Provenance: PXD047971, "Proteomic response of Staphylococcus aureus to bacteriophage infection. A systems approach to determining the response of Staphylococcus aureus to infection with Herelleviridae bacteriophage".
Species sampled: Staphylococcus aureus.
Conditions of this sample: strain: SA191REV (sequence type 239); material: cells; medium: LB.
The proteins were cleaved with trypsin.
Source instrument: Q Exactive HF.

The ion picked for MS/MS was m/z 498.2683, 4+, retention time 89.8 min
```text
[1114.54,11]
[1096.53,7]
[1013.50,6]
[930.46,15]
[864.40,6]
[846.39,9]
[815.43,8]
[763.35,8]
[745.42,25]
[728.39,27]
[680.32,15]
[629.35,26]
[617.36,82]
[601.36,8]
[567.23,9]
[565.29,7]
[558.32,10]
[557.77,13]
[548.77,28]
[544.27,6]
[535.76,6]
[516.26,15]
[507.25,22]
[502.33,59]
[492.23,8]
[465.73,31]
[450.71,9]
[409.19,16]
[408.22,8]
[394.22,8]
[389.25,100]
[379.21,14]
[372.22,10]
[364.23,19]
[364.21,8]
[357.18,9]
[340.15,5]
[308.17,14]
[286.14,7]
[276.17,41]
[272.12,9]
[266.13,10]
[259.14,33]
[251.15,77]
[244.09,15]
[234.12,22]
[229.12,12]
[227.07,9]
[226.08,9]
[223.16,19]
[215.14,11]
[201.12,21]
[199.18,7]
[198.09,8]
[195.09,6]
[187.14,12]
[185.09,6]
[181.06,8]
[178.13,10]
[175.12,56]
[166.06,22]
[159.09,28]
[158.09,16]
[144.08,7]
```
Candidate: LHLGHAWDTTLQDIITR 0.99
Calculated mass: 1989.0432 Da
Precursor mass error: +0.4 ppm
Bond coverage: 13 of 16
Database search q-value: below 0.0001
Taxon: Staphylococcus aureus
Marked peaks: 158.09 = y1-NH3, 159.09 = immonium W, 175.12 = y1, 187.14 = int(TL-CO), 195.09 = int(GH), 201.12 = int(DI-CO), 215.14 = int(TL), 223.16 = a2, 229.12 = int(DI), 244.09 = int(QD), 251.15 = b2, 259.14 = y2-NH3, 266.13 = int(GHA), 276.17 = y2, 308.17 = int(HLG), 357.18 = int(LQD), 364.21 = y6-H2O++, 364.23 = b3, 372.22 = y3-NH3, 379.21 = int(LGHA), 389.25 = y3, 408.22 = b7++, 465.73 = b8++, 502.33 = y4, 507.25 = b9-H2O++, 516.26 = b9++, 557.77 = b10-H2O++, 558.32 = b5, 601.36 = a6, 617.36 = y5, 629.35 = b6, 728.39 = y6-NH3, 745.42 = y6, 815.43 = b7, 930.46 = b8, 1013.50 = b9-H2O, 1114.54 = b10-H2O